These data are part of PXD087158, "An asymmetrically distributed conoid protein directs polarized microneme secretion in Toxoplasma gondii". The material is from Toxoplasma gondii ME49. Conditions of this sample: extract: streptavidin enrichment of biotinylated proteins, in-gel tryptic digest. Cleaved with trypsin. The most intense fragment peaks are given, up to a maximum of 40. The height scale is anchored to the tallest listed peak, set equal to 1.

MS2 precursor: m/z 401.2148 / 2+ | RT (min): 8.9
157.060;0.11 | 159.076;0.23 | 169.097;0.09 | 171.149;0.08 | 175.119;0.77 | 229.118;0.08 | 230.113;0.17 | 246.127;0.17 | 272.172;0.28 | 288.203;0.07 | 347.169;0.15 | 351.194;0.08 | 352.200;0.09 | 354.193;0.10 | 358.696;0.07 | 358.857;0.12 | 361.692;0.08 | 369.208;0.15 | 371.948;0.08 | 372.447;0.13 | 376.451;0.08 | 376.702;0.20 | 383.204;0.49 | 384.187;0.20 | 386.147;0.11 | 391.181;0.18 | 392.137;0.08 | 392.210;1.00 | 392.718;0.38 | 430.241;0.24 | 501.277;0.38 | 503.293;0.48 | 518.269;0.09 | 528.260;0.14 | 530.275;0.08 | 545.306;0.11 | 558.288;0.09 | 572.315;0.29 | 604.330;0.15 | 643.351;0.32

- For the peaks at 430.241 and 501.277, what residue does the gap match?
  They sit 71.036 apart, and that matches alanine (A) (residue mass 71.037).

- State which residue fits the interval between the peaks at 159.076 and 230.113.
  Measured gap 71.037 versus residue mass 71.037: a match to alanine (A).

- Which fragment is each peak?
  {"y1 +R": 175.119, "y2 +P": 272.172, "y4 +SA": 430.241, "y5 +A": 501.277, "y6 +A": 572.315, "y7 +A": 643.351, "b2 +SA": 159.076, "b3 +A": 230.113, "p-18(2+)": 392.210, "internal AP": 169.097}

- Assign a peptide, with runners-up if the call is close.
  1. SAAAASAPR, 0.99